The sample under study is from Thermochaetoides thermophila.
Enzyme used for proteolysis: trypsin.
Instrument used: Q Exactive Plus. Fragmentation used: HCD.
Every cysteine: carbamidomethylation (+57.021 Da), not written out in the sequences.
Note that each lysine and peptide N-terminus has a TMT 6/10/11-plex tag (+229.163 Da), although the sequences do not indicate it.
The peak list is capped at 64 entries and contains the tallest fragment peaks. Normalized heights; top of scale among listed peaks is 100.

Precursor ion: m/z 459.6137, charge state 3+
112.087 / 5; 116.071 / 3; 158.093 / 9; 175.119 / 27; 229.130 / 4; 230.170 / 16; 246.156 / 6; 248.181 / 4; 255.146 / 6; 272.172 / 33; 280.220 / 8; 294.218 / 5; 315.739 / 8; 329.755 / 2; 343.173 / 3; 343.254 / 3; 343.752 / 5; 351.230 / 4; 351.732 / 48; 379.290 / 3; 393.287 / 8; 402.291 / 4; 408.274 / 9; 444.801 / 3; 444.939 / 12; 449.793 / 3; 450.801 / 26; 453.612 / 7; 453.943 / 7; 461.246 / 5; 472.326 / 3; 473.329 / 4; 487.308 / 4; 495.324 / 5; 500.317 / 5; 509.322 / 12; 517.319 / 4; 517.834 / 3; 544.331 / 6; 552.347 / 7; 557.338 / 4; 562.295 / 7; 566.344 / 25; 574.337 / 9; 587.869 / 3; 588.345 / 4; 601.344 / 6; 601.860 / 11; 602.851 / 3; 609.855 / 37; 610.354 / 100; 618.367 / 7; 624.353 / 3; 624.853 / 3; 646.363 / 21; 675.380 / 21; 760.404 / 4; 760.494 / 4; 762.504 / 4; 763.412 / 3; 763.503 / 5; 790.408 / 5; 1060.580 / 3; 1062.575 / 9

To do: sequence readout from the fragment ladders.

A precursor at m/z 459.6137 with charge 3+ means a neutral mass of 1375.819 Da.

Take water plus a proton (19.018) as the start and read the y series from the C-terminus:
y1 175.119: +156.101 = R
y2 246.156: +71.037 = A
y4 461.246: +215.090 = maybe N + T, or Q + S; order not shown
y5 562.295: +101.049 = T
y6 675.380: +113.085 = L/I
y7 790.408: +115.028 = D
Difference between MH+ and the last y ion: 586.42 = K(+229.16) with the terminal +229.16

So far the sequence reads KDLT{215.090}AR, with masses in place of the unread parts. L is written for L/I.

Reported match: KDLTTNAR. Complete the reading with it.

- TN: calculated 215.091, observed 215.090
Whole peptide: calculated 1375.819 Da, measured 1375.819.

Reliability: firm, 99%
Fragment annotation:
112.087	imm(R-NH3)
158.093	y1-NH3
175.119	y1
229.130	y2-NH3
230.170	tag ion
246.156	y2
294.218	b1 2+
343.173	y3-NH3
351.732	b2 2+
408.274	b3 2+
449.793	b4-H2O 2+
453.612	prec-H2O 3+
453.943	prec-NH3 3+
461.246	y4
500.317	b5-H2O 2+
509.322	b5 2+
557.338	b6-H2O 2+
562.295	y5
566.344	b6 2+
601.860	b7 2+
675.380	y6
790.408	y7